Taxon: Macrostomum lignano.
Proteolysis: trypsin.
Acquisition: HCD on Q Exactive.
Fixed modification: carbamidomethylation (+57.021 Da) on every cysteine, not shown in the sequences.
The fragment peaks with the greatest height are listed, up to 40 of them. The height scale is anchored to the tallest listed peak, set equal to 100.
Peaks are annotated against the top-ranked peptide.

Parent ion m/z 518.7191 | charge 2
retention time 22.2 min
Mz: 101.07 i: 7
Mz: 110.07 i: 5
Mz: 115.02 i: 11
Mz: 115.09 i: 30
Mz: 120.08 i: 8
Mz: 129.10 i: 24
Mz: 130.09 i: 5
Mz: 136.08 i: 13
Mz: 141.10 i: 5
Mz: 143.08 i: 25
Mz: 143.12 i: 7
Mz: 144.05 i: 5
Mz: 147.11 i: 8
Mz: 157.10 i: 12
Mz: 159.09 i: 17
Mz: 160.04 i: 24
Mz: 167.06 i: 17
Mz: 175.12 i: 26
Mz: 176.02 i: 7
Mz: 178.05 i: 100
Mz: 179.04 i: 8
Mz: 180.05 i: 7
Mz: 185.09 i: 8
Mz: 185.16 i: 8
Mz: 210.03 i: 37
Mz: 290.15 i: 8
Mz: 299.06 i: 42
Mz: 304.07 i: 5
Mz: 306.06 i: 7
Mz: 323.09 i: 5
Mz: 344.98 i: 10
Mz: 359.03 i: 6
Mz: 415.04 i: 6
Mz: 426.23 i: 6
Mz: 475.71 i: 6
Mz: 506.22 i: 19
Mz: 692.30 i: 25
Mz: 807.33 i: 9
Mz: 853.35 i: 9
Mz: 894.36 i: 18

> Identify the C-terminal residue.
Arginine, R.

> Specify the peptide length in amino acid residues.
The peptide has 9 residues.

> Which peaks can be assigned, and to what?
{"a2+": 115.09, "y1+": 175.12, "b2+": 143.08, "y5+": 692.30, "y4+": 506.22, "y7+": 894.36, "imm(W)": 159.09, "y6+": 807.33, "y2+": 290.15}

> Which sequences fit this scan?
AASDWSEDR (near certain, 99%)

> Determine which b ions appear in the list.
b2.

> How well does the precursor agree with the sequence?
The theoretical m/z is 518.7202, which gives an error of -2.0 ppm.